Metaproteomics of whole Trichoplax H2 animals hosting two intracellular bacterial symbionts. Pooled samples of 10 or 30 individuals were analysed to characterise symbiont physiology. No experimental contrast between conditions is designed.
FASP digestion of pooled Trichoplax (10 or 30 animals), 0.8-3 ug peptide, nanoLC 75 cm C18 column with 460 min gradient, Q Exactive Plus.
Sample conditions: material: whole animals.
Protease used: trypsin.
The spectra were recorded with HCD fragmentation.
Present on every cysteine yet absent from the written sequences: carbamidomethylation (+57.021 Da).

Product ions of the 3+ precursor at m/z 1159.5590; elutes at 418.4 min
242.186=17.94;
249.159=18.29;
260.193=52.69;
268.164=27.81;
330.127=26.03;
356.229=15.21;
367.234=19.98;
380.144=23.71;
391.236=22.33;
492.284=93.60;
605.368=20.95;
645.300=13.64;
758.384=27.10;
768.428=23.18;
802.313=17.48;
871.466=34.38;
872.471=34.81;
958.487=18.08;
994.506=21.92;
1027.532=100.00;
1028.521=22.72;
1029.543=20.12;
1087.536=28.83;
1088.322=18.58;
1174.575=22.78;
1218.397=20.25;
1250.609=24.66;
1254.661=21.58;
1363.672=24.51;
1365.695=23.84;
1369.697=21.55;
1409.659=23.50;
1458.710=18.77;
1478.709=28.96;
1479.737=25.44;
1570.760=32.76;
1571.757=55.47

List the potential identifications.
KINECLLSEYIDVDDVNSDNIMQYITMLK (prob. 0.99)

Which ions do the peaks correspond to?
ion	m/z
y2	260.19
y3	391.24
y4	492.28
y5	605.37
y6	768.43
y8	1027.53
y10	1254.66
y11	1369.70
y13	1570.76
b2	242.19
b3	356.23
b5	645.30
b6	758.38
b7	871.47
b8	958.49
b9	1087.54
b10	1250.61
b11	1363.67
b12	1478.71
int. DVD	330.13
int. SEY	380.14
b7 iso1	872.47
y13 iso1	1571.76

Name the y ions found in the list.
y2, y3, y4, y5, y6, y8, y10, y11 and y13.